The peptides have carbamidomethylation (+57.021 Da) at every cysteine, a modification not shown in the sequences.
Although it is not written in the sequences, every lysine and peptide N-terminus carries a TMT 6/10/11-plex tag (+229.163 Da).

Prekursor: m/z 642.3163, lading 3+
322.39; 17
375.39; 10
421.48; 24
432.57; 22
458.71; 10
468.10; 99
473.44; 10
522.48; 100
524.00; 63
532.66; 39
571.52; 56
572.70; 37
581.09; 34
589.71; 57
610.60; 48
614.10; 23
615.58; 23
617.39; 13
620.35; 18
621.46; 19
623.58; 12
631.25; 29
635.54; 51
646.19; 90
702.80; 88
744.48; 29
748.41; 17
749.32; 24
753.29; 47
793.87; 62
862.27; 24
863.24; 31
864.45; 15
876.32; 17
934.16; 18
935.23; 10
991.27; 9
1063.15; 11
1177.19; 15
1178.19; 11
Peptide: AGDM[Oxidation]ENAENILTVM[Oxidation]R
Confidence in the match: 0.99
Mods: oxidation on M4 and oxidation on M14
Monoisotopic mass: 1923.9233 Da
Matched intensity: 57%
Bond coverage: 12 of 14
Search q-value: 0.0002
Protein match: Leucine-rich PPR motif-containing protein, mitochondrial (LRPPRC, P42704)
Protein positions: 245-259
Protein's organism: Homo sapiens
Precursor neutral mass: 1923.927 Da
Labelled peaks: 522.48: y4+, 468.10: b7++, 646.19: b10++, 702.80: b11++, 589.71: b9++, 635.54: y5+, 753.29: b12++, 532.66: b8++, 863.24: b6+, 862.27: y7+, 749.32: b5+, 620.35: b4+, 876.32: b14++, 748.41: y6+, 322.39: y2+, 617.39: y5-H2O+, 458.71: b7-H2O++, 473.44: b3+, 991.27: y8+

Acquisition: Sampled organism(s): Homo sapiens. Peptides were generated by digestion with trypsin. The spectra come from Orbitrap Fusion, and fragmentation was by CID. The fragment scans are low resolution (about ±0.5 m/z).